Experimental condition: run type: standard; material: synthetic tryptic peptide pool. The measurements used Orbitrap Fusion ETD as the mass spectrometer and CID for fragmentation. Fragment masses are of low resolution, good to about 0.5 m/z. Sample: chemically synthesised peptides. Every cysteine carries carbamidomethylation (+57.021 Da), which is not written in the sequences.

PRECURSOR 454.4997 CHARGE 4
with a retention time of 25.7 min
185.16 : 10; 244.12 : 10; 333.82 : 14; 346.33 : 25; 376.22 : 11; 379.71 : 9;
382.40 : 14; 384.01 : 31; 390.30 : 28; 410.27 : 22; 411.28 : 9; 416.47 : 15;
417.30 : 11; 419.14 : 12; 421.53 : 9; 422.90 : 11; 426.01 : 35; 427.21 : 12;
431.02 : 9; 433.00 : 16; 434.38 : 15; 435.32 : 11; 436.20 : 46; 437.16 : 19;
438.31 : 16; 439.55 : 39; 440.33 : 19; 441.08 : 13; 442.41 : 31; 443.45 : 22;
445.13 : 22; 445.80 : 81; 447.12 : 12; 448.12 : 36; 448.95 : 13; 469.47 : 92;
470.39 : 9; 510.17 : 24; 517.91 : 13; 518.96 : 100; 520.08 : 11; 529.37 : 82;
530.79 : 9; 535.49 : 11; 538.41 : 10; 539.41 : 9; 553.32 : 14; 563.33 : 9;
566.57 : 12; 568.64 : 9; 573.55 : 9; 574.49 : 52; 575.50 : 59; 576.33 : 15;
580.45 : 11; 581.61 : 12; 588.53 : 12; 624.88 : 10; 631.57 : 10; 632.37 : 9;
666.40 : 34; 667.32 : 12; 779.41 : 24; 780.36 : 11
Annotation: 426.01 y7^2+; 469.47 y8^2+; 518.96 y9^2+; 384.01 y10^3+; 553.32 b6; 779.41 b8; 390.30 b8^2+; 439.55 b9^2+; 575.50 y10^2+ or b12^2+; 666.40 y5 or b7
Match: PGTAEPLLVSSPEHPKR
Chance of being right: 99%
Molecular formula: C80H131N23O25
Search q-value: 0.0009
Neutral mass: 1813.970 Da
Residues whose order the peaks leave open: P1-P6, S11-R17